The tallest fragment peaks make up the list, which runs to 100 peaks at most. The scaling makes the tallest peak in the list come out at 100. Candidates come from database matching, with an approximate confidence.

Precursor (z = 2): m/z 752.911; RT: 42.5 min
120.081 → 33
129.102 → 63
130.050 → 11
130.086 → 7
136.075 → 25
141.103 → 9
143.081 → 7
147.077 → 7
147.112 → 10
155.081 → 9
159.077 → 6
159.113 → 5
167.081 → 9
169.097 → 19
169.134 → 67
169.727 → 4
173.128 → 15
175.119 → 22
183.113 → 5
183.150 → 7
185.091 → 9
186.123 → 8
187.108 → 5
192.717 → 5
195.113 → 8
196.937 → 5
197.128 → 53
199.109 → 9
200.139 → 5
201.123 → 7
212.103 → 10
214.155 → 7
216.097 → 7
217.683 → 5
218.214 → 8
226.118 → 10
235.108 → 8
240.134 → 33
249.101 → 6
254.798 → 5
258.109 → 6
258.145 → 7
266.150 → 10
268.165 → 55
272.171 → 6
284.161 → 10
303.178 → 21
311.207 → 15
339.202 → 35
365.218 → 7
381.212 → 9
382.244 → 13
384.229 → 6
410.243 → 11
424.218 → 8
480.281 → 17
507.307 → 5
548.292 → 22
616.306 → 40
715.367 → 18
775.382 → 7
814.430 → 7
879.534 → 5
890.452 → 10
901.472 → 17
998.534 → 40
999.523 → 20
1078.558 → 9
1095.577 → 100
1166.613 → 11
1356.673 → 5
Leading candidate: AAPVAPPSVVPSEQR
Chance of being right: 99%
Elemental formula: C66H109N19O21; Explained intensity: 47%; Residues the ladder does not order: S8-V9, P11-E13
Ions assigned: 175.119 = y1; 303.178 = y2; 616.306 = y5; 715.367 = y6; 901.472 = y8; 998.534 = y9; 1095.577 = y10; 548.292 = y10++; 1166.613 = y11; 143.081 = b2; 240.134 = b3; 339.202 = b4; 410.243 = b5; 1078.558 = y10-NH3; 311.207 = a4; 382.244 = a5; 266.150 = internal-APP; 268.165 = internal-APV; 284.161 = internal-PSV; 365.218 = internal-PVAP; 381.212 = internal-PPSV; 480.281 = internal-PPSVV

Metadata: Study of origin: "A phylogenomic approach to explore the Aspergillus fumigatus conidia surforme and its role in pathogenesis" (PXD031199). Proteins were proteolysed with trypsin. Acquisition instrument: Q Exactive HF.